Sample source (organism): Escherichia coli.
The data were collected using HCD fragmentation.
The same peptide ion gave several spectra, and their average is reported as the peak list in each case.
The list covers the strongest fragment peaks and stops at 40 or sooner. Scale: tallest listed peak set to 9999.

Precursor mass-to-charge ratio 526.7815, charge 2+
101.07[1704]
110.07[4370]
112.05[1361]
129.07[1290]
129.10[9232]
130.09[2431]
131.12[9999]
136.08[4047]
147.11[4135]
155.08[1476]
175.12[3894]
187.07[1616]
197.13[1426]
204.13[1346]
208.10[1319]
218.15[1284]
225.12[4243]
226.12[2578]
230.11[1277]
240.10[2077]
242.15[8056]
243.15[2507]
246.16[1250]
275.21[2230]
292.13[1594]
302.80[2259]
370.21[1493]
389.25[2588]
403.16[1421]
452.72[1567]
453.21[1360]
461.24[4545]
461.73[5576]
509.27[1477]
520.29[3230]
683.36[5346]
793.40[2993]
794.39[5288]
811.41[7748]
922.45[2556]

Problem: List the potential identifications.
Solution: LQQYMNKK
Probability correct: 99%

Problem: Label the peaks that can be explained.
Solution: 147.11 -> y1, 275.21 -> y2, 389.25 -> y3, 520.29 -> y4, 683.36 -> y5, 811.41 -> y6, 242.15 -> b2, 370.21 -> b3, 129.10 -> y1-H2O, 130.09 -> y1-NH3, 794.39 -> y6-NH3, 922.45 -> y7-NH3, 461.73 -> y7-NH3++, 225.12 -> b2-NH3, 243.15 -> int(NK), 292.13 -> int(QY), 101.07 -> immonium Q, 136.08 -> immonium Y

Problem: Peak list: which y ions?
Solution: y1, y2, y3, y4, y5 and y6.

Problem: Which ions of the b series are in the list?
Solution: b2 and b3.